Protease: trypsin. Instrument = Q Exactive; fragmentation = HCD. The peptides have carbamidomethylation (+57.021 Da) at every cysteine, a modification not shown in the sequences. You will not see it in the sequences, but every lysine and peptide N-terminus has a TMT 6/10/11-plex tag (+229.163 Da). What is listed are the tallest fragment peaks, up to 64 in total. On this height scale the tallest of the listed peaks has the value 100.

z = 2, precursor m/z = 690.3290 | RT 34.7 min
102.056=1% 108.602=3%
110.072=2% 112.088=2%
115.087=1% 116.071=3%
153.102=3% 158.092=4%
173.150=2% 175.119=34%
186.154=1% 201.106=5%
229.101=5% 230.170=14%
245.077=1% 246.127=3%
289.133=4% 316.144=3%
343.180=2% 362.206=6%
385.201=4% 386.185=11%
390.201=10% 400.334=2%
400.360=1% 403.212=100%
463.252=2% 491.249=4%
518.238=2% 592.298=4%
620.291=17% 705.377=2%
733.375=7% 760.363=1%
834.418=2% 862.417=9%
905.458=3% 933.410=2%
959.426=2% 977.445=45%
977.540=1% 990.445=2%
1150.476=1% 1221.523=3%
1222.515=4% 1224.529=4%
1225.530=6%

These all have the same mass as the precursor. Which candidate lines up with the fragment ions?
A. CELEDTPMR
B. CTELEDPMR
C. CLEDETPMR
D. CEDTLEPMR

B

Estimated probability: 99%
Peak labels: 102.056 -> imm E | 112.088 -> imm R-NH3 | 158.092 -> y1-NH3 | 175.119 -> y1 | 201.106 -> PM-CO internal | 229.101 -> PM internal | 230.170 -> whole tag | 245.077 -> ED internal | 289.133 -> y2-NH3 | 362.206 -> a1 | 385.201 -> y3-H2O | 386.185 -> y3-NH3 | 390.201 -> b1 | 403.212 -> y3 | 463.252 -> a2 | 491.249 -> b2 | 518.238 -> y4 | 592.298 -> a3 | 620.291 -> b3 | 705.377 -> a4 | 733.375 -> b4 | 760.363 -> y6 | 834.418 -> a5 | 862.417 -> b5 | 959.426 -> b6-H2O | 977.445 -> b6